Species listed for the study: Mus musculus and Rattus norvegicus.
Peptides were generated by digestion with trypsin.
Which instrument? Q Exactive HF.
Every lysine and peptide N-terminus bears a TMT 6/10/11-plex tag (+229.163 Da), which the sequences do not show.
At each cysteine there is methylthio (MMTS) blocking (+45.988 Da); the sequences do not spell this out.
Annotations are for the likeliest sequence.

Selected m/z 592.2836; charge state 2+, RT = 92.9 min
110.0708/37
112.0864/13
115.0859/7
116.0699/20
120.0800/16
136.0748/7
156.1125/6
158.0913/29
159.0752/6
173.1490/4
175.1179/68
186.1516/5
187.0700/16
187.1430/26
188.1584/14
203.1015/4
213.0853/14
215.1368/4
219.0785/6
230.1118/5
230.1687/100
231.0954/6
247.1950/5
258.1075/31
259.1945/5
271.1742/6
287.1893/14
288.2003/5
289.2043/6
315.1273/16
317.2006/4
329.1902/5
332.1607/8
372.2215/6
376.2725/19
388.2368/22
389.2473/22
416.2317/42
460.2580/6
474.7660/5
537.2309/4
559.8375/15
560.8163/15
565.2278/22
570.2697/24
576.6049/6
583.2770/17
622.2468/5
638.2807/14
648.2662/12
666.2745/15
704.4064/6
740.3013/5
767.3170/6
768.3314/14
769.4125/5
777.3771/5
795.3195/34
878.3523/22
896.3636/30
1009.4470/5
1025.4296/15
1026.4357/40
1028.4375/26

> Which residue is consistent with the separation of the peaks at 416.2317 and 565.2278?
Subtraction gives 148.9961, which matches the residue mass of cysteine (C) with methylthio (MMTS) blocking (148.9969).

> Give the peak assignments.
cleaved tag	230.1687
y1+	175.1179
b2+	416.2317
b5+	795.3195
b6+	896.3636
y1-NH3+	158.0913
a2+	388.2368
b3+	565.2278
y3+	389.2473
b6-H2O+	878.3523
prec-H2O++	583.2770
b4+	666.2745
a4+	638.2807
b1+	287.1893
y6+	768.3314
immonium R-NH3	112.0864
b4-H2O+	648.2662
y2-NH3+	271.1742
a5+	767.3170
y3-NH3+	372.2215
b7+	1009.4470
a1+	259.1945
y2+	288.2003
a3+	537.2309

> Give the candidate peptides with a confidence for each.
GECTETLR
Chance of being right: 99%

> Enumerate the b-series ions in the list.
b1, b2, b3, b4, b5, b6 and b7.

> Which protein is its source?
Macoilin (Maco1, Q7TQE6, Mus musculus), residues 500 to 507; number of other genes with the same peptide: 1.

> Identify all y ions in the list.
y1, y2, y3 and y6.

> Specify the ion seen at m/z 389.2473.
You are looking at y3+ at m/z 389.2473, which corresponds to the last 3 residues (TLR), charge 1+.